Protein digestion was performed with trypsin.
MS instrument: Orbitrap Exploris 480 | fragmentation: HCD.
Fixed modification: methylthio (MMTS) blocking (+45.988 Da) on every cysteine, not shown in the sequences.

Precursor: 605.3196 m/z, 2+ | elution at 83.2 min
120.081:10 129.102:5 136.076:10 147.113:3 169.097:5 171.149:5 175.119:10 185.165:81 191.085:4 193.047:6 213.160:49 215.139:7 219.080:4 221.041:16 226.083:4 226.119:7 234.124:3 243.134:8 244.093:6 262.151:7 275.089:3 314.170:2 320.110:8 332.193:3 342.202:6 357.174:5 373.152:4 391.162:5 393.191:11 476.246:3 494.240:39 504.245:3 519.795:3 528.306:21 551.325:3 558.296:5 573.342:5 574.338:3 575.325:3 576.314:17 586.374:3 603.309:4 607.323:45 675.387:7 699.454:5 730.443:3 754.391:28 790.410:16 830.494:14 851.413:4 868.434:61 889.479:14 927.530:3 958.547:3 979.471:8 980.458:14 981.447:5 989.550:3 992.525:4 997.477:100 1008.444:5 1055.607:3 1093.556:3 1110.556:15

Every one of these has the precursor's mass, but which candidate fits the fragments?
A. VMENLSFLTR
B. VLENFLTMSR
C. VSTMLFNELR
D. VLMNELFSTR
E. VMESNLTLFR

Option: B; peptide: VLENFLTMSR.

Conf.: 0.99
Marked peaks: 120.081 = F immonium, 175.119 = y1, 185.165 = a2, 191.085 = internal-MS-28, 213.160 = b2, 215.139 = internal-LT, 219.080 = internal-MS, 226.083 = internal-EN-18, 243.134 = internal-LE, 244.093 = internal-EN, 262.151 = y2, 342.202 = b3, 357.174 = internal-LEN, 373.152 = internal-ENF-18, 391.162 = internal-ENF, 393.191 = y3, 476.246 = internal-NFLT, 494.240 = y4, 504.245 = internal-LENF, 603.309 = b5, 607.323 = y5, 754.391 = y6, 851.413 = y7-17, 868.434 = y7, 979.471 = y8-18, 980.458 = y8-17, 997.477 = y8, 1110.556 = y9